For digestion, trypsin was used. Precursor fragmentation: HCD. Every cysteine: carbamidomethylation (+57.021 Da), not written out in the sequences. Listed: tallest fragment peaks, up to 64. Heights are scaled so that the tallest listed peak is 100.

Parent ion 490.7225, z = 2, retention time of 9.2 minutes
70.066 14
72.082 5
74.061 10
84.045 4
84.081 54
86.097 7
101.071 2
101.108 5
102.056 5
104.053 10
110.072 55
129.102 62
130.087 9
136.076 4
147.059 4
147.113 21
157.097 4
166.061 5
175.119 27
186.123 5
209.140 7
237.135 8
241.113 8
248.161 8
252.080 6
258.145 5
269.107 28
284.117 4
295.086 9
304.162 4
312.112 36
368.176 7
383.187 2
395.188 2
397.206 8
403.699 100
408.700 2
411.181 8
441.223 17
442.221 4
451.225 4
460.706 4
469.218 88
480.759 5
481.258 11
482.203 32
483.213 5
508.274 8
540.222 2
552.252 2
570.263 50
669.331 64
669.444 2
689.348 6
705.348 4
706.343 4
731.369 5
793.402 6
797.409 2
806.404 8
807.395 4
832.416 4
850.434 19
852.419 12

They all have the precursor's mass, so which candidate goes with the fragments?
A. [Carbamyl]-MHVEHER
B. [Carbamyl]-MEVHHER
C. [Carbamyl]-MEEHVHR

A, which is [Carbamyl]-MHVEHER.

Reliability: 0.99
Fragment annotation:
72.082,V immonium
84.045,E-H2O immonium
102.056,E immonium
104.053,M immonium
110.072,H immonium
147.059,a1
175.119,y1
209.140,int HV-CO
237.135,int HV
284.117,a2
304.162,y2
312.112,b2
383.187,a3
395.188,y6-NH3++
403.699,y6++
411.181,b3
441.223,y3
540.222,b4
552.252,y4-H2O
570.263,y4
669.331,y5